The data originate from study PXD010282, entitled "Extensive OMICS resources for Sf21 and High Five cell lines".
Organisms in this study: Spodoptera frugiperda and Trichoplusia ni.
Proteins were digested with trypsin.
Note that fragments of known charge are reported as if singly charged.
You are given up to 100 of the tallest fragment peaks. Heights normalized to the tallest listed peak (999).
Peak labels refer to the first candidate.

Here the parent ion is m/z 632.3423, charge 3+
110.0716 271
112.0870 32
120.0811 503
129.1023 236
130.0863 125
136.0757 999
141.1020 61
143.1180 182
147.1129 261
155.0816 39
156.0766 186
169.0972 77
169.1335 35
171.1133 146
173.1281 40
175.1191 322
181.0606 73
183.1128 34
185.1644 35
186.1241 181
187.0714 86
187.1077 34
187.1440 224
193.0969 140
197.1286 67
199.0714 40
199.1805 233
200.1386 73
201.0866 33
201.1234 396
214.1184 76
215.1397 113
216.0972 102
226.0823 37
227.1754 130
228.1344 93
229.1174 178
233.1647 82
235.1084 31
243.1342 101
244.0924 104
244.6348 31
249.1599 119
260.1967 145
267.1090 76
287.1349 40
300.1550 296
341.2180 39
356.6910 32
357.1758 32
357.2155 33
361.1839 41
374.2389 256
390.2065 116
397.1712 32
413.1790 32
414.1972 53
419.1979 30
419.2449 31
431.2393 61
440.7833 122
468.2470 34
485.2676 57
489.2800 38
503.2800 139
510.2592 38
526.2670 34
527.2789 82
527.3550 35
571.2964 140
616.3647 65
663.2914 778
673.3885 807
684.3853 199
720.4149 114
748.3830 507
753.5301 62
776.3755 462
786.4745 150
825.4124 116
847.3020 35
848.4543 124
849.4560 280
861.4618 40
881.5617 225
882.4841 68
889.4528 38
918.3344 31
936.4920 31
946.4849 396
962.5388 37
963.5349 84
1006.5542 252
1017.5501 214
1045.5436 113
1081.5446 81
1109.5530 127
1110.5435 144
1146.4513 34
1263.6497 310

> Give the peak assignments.
112.0870,imm(R-NH3)
120.0811,imm(F)
129.1023,y1-H2O
130.0863,y1-NH3
136.0757,imm(Y)
147.1129,y1
235.1084,a2
260.1967,y2
300.1550,GLE internal
357.1758,LEN internal
357.2155,y3-NH3
374.2389,y3
414.1972,GLEN internal
419.1979,b3
485.2676,y4-H2O
503.2800,y4
616.3647,y5
663.2914,b5
673.3885,y6
748.3830,a6
776.3755,b6
786.4745,y7
861.4618,a7
882.4841,b8-CH4SO
889.4528,b7
946.4849,b8
1006.5542,y9
1045.5436,b9-CH4SO
1081.5446,a9
1109.5530,b9

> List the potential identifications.
FDRPM[Oxidation]IIGYIGLENLK (prob. 99%)

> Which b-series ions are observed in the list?
b3, b5, b6, b7, b8 and b9.

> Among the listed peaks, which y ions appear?
y1, y2, y3, y4, y5, y6, y7 and y9.